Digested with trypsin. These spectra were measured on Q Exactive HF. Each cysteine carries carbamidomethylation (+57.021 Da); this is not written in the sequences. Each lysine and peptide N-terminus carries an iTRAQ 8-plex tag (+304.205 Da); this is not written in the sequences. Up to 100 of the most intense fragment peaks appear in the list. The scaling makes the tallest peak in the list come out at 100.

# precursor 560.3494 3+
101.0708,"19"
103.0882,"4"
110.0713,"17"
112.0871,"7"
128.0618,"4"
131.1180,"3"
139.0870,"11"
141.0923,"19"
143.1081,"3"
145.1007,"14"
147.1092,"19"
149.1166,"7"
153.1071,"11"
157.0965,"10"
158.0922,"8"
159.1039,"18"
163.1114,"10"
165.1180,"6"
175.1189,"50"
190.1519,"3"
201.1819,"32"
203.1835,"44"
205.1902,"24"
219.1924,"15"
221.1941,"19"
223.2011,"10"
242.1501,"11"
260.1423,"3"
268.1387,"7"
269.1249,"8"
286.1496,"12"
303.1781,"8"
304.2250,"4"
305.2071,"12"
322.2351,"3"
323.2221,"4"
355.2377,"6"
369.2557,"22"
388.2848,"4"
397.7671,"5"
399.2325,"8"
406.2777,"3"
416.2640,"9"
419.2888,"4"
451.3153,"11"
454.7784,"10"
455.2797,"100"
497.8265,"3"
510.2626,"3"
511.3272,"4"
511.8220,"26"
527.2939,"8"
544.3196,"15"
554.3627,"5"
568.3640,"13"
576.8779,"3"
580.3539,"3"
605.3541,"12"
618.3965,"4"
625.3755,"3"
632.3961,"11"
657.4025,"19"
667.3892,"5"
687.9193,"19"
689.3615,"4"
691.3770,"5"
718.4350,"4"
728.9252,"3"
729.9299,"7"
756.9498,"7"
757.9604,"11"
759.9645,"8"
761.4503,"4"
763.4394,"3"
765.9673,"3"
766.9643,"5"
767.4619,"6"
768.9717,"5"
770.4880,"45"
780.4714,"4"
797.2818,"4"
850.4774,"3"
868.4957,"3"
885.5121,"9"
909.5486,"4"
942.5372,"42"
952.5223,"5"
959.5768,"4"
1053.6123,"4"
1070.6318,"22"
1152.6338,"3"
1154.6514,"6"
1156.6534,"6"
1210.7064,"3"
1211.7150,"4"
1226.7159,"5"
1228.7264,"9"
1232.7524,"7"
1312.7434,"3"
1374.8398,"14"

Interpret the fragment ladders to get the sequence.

The precursor m/z of 560.3494 at charge 3+ translates to a neutral mass of 1678.026 Da.

The y-ion series, read from the C-terminus, with a start of 19.018 (water plus a proton):
y1 175.1189: +156.1011 = R
y2 303.1781: +128.0592 = Q
y3 416.2640: +113.0859 = L/I
y4 544.3196: +128.0556 = Q
y5 657.4025: +113.0829 = L/I
y6 770.4880: +113.0855 = L/I
y7 885.5121: +115.0241 = D
y8 942.5372: +57.0251 = G
From the final y ion to the full peptide (MH+): 736.50 = K(+304.21) with the terminal +304.21

It matches KGDIIQLQR, which is 1678.035 Da by calculation. The ladders do not distinguish L from I.

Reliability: 0.99
Annotation:
b3^2+ 455.2797
y1 175.1189
y6 770.4880
y8 942.5372
b4^2+ 511.8220
b1^2+ 369.2557
imm. Q 101.0708
y5 657.4025
y4 544.3196
b5^2+ 568.3640
y2-17 286.1496
b6^2+ 632.3961
y7 885.5121
y3 416.2640
y4-17 527.2939
y2 303.1781
y1-17 158.0922
y3-17 399.2325
imm. R-17 112.0871
b2^2+ 397.7671
b3 909.5486
y7-17 868.4957